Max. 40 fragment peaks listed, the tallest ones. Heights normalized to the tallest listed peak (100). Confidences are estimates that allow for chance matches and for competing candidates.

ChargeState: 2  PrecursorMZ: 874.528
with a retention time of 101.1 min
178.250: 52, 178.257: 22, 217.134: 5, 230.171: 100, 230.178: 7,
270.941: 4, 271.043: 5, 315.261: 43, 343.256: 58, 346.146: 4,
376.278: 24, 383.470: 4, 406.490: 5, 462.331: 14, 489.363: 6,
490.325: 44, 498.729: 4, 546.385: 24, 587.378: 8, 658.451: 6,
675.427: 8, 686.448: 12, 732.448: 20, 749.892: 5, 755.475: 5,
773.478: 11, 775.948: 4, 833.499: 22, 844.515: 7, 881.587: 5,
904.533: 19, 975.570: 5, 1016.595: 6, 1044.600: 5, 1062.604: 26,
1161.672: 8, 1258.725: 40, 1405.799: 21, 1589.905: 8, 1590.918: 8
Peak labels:
intact tag 230.171
a1 315.261
b1 343.256
y1 376.278
a2 462.331
y2 489.363
b2 490.325
y3 546.385
b3 587.378
a4 658.451
y4 675.427
b4 686.448
y5 732.448
b5-H2O 755.475
b5 773.478
y6 833.499
b6 844.515
y7 904.533
y8 975.570
b8 1016.595
y9-H2O 1044.600
y9 1062.604
y10 1161.672
y11 1258.725
y12 1405.799
Peptide matches:
- (tmt)-IFPVSAATGEGLK(tmt), 99%
Mods: a TMT 6/10/11-plex tag on the N-terminus and a TMT 6/10/11-plex tag on K13; Molecular formula: C75[13C]8H136N16[15N]2O22; Theoretical neutral mass: 1747.0286 Da; Bond coverage: 12 of 12; Protein: GTPase Obg (obg, B8FUR9); Protein positions: 306-318; Protein's organism: Desulfitobacterium hafniense; Precursor neutral mass: 1747.041 Da

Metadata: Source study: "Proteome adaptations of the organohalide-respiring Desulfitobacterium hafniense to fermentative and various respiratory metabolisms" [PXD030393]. Organism: Desulfitobacterium hafniense DCB-2. Conditions of this sample: strain: DCB-2; material: cells; extract: OFF-Gel peptide fraction; fraction: 05. Digestion protease: trypsin. Mass spectrometer Orbitrap Fusion Lumos, fragmentation HCD.